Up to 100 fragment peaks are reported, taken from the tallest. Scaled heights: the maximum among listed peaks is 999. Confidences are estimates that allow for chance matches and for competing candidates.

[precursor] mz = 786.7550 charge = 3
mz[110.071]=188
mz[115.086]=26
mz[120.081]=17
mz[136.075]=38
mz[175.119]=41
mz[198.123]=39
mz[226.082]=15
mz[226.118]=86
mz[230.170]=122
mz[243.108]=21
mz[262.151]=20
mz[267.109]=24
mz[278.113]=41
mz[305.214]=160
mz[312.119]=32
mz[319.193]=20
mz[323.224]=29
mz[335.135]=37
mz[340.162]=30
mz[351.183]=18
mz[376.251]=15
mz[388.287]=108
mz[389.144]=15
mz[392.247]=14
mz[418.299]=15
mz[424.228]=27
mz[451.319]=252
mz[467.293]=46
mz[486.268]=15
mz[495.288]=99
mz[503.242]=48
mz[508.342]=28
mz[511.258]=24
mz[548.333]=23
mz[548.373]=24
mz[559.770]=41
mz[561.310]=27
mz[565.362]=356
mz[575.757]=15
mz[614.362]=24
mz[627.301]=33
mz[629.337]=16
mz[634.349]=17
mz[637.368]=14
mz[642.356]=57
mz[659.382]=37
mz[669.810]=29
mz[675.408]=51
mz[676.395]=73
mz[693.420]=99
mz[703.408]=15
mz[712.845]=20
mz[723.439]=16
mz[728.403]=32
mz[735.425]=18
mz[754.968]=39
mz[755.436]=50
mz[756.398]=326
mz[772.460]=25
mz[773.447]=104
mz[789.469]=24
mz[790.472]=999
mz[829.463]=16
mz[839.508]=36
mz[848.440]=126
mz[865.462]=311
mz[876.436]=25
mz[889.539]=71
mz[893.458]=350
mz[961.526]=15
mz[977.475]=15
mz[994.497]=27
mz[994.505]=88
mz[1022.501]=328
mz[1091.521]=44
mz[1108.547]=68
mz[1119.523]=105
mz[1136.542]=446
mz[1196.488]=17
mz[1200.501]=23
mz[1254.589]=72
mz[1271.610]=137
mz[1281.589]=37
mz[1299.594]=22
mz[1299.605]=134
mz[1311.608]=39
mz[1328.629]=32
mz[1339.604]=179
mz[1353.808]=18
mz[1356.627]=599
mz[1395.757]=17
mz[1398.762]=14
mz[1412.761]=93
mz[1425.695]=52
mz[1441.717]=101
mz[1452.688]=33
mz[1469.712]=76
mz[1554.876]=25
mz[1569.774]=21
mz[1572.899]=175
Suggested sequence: (+304.21)-W(+3.99)FNHENYGLVPQNK(+304.21) (0.90)
Calculated mass: 2357.2414 Da | Precursor error: +0.8 ppm | Matched intensity: 78% | Bonds covered: 13 of 13 | Order not shown by the fragments: none
What each peak is:
451.319	y1 +K(+304.21)
565.362	y2 +N
693.420	y3 +Q
790.472	y4 +P
889.539	y5 +V
495.288	b1 +(+304.21)-W(+3.99)
642.356	b2 +F
756.398	b3 +N
893.458	b4 +H
1022.501	b5 +E
1136.542	b6 +N
1299.605	b7 +Y
1356.627	b8 +G
1469.712	b9 +L
548.333	y2-NH3
675.408	y3-H2O
676.395	y3-NH3
772.460	y4-H2O
773.447	y4-NH3
876.436	b4-NH3
503.242	b5-NH3++
1119.523	b6-NH3
559.770	b6-H2O++
1281.589	b7-H2O
1339.604	b8-NH3
669.810	b8-H2O++
1452.688	b9-NH3
467.293	a1
614.362	a2
728.403	a3
865.462	a4
994.505	a5
1108.547	a6
1271.610	a7
1328.629	a8
1441.717	a9
198.123	internal PQ-CO
226.118	internal PQ
243.108	internal QN
267.109	internal HE
278.113	internal NY
335.135	internal NYG
340.162	internal PQN
110.071	immonium H
120.081	immonium F
136.075	immonium Y
305.214	cleaved tag

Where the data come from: Species: Mus musculus. Recorded for this sample: strain: C57BL/6J; genotype: wild type; mixed in run: ages 6, 15, 24 and 30 months. The peptides result from digestion with trypsin. Instrument | Orbitrap Fusion Lumos.